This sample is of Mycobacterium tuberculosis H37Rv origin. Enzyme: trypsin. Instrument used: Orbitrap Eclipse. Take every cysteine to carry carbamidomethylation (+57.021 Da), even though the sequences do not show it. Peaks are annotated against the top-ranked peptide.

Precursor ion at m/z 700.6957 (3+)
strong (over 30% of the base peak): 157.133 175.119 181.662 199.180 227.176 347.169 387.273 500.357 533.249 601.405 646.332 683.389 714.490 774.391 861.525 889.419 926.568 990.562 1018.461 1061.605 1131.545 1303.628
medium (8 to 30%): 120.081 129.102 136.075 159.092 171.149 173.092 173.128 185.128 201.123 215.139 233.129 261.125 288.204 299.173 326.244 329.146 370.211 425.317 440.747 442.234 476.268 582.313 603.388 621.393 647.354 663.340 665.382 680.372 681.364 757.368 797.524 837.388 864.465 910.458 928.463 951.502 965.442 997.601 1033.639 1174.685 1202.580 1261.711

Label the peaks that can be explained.
175.119 is y1, 347.169 is y3, 533.249 is y4, 646.332 is y5, 774.391 is y6, 889.419 is y7, 1018.461 is y8, 1131.545 is y9, 1202.580 is y10, 1303.628 is y11, 185.128 is b2, 299.173 is b3, 370.211 is b4, 757.368 is y6-NH3, 680.372 is b8-H2O, 681.364 is b8-NH3, 157.133 is a2, 159.092 is Imm-W

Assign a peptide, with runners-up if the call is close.
ALNAGATVVTALEDQLWGDR
Assignment confidence: 99%
Probably co-isolated: ILVVDDDASLAEM[Oxidation]LTIVLR (3+), giving 227.176 is b2, 288.204 is y2, 326.244 is b3, 387.273 is y3, 425.317 is b4, 500.357 is y4, 601.405 is y5, 714.490 is y6, 861.525 is y7, 928.463 is b9, 990.562 is y8, 1061.605 is y9, 1174.685 is y10